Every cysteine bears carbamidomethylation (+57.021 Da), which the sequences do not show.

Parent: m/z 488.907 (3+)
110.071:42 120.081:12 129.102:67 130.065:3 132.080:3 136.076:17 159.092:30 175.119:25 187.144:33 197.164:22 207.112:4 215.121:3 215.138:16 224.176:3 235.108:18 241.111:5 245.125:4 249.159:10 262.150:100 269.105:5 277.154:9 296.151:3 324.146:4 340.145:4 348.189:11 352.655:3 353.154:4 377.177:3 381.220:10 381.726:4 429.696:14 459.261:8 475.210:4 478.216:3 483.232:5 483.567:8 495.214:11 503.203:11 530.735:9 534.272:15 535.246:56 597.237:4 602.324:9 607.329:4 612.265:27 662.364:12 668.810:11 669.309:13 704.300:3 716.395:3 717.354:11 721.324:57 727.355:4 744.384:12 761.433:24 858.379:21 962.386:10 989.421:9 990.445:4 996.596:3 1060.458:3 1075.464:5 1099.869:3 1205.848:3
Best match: KIYAMHWGTDSR
How sure: 0.99
Could also be: none
Cleavages seen: 10 of 11
Measured neutral mass: 1463.699 Da
Residues the ladder does not order: G8-T9
Annotated peaks: Imm-H at 110.07; Imm-Y at 136.08; Imm-W at 159.09; y1+ at 175.12; internal YA-CO at 207.11; b2-H2O+ at 224.18; internal YA at 235.11; internal MH-CO at 241.11; y2-NH3+ at 245.13; internal IY-CO at 249.16; y2+ at 262.15; internal MH at 269.11; internal IY at 277.15; internal HW-CO at 296.15; internal HW at 324.15; internal AMH at 340.15; internal IYA at 348.19; y6-NH3++ at 352.66; y3+ at 377.18; y7++ at 429.70; b4-NH3+ at 459.26; prec-NH3+++ at 483.23; y8++ at 495.21; internal YAMH at 503.20; y9++ at 530.74; y5+ at 535.25; b5+ at 607.33; y10++ at 612.27; y11++ at 668.81; y11++ M+1 at 669.31; y6-NH3+ at 704.30; a6+ at 716.40; y6+ at 721.32; b6-NH3+ at 727.36; b6+ at 744.38; y7+ at 858.38; y8+ at 989.42; y9+ at 1060.46

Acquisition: Derived from Homo sapiens. Fragmentation = HCD.